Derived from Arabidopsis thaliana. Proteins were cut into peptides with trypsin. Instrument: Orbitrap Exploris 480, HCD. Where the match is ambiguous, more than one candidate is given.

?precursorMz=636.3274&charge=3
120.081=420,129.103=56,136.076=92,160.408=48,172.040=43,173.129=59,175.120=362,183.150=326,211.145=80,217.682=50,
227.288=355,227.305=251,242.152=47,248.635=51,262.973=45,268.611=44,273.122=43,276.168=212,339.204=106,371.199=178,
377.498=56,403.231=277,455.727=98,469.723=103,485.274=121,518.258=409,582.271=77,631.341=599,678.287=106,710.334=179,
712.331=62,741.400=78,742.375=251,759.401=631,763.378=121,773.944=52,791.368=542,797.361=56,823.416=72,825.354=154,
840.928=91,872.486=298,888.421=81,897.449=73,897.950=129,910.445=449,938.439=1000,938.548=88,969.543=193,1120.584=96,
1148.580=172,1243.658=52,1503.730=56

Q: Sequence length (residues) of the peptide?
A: Peptide length = 15 residues.

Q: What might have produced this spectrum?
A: INDRYEFPLQLDLDR
Assignment confidence: 99%

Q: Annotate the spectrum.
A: 120.081 (imm(F)), 136.076 (imm(Y)), 175.120 (y1), 183.150 (int(PL-CO)), 211.145 (int(PL)), 242.152 (int(LQ)), 273.122 (y2-NH3), 339.204 (int(PLQ)), 371.199 (y6-H2O++), 403.231 (y3), 469.723 (b7++), 485.274 (y8++), 518.258 (y4), 631.341 (y5), 742.375 (y6-NH3), 759.401 (y6), 763.378 (a6), 791.368 (b6), 872.486 (y7), 897.449 (y14++), 897.950 (y14++ iso1), 910.445 (a7), 938.439 (b7), 969.543 (y8), 1120.584 (a9), 1148.580 (b9)

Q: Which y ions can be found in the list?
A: y1, y3, y4, y5, y6, y7, y8 and y14.

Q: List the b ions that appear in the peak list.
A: b6, b7 and b9.